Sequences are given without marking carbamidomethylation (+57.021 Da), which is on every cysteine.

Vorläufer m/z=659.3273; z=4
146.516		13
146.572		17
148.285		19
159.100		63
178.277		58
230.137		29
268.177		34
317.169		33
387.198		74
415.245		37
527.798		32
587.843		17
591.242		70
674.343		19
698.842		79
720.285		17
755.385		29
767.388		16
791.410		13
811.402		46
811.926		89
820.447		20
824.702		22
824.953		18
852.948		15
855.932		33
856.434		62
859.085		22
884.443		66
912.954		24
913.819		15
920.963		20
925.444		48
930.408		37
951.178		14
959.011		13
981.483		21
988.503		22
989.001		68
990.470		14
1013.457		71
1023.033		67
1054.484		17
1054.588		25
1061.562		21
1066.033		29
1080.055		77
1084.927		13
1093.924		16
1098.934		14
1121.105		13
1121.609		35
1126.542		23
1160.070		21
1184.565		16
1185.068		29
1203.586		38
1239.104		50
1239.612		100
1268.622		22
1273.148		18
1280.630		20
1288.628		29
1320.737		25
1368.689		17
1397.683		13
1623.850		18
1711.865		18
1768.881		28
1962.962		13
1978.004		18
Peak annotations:
| m/z | ion |
|---|---|
| 930.408 | y8 |
| 159.100 | z1 +R |
| 230.137 | z2 +A |
| 317.169 | z3 +S |
| 591.242 | z5 +NC |
| 720.285 | z6 +E |
| 1013.457 | z9 +VPP |
| 1126.542 | z10 +L |
| 791.410 | z14++ |
| 855.932 | z15++ +E |
| 884.443 | z16++ +G |
| 912.954 | z17++ +G |
| 981.483 | z18++ +H |
| 1184.565 | z21++ +FCV |
| 268.177 | c2 +HI |
| 415.245 | c3 +F |
| 674.343 | c5 +CV |
| 811.402 | c6 +H |
| 925.444 | c8 +GG |
| 1054.484 | c9 +E |
| 1268.622 | c11 +IT |
| 698.842 | c12++ +Q |
| 755.385 | c13++ +L |
| 811.926 | c14++ +L |
| 1023.033 | c18++ |
| 1080.055 | c19++ +N |
| 1160.070 | c20++ +C |
| 1203.586 | c21++ +S |
| 1239.104 | c22++ +A |
| 1368.689 | z12+H |
| 1711.865 | z15+H |
| 1768.881 | z16+H |
| 1962.962 | z18+H |
| 856.434 | z15++ 13C |
| 1185.068 | z21++ 13C |
| 1239.612 | c22++ 13C |
Top hit: HIFCVHGGEITQLLVPPENCSAR
Assignment confidence: firm
Mods: only the fixed ones; Monoisotopic mass: 2633.2843 Da; Precursor mass error: -1.6 ppm; Backbone bonds with an ion: 17 of 22; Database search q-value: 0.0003; From protein: WD repeat-containing protein 7 (Wdr7, Q920I9); Position in protein: 506-528; Species: Mus musculus; Precursor neutral mass: 2633.280 Da

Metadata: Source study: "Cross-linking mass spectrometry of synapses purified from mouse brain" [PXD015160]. The sample analysed here came from Mus musculus. Conditions of this sample: material: hippocampal synaptosomes; treatment: DSSO cross-linking. Peptides were produced with trypsin as the protease. Acquisition: ETD on LTQ Orbitrap.